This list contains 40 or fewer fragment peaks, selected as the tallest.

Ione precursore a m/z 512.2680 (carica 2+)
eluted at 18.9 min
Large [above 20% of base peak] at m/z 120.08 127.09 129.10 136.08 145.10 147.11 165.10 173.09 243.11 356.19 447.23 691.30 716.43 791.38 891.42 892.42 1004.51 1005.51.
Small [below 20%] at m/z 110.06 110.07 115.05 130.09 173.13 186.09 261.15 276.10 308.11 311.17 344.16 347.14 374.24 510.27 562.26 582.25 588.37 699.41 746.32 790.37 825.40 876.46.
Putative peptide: FC(cam)QTILNK 99%
Modifications: carbamidomethylation on C2
Elemental formula: C45H74N12O13S
Theoretical neutral mass: 1022.5219 Da
Mass error: -0.4 ppm
Intensity explained: 23%
Bonds covered: 6 of 7
Residues the ladder does not order: T4-I5
Fragment ions:
120.08: Imm-F
129.10: y1-H2O
130.09: y1-NH3
147.11: y1
261.15: y2
308.11: b2
374.24: y3
588.37: y5
699.41: y6-NH3
716.43: y6
876.46: y7
Apparently also in the isolation window: ATGGQIITVEDHYK/3 at m/z 511.26, with b2 173.09, y3 447.23, y4 562.26, y5 691.30, y6 790.37, y7 891.42, y8 1004.51

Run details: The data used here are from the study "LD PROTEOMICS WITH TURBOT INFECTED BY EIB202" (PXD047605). Organism of origin: Scophthalmus maximus. The sample: material: liver lipid droplets; time: 48 hours post-injection; treatment: PBS injection (control). The proteins were cleaved with trypsin. Spectra from Q Exactive HF, fragmentation method HCD.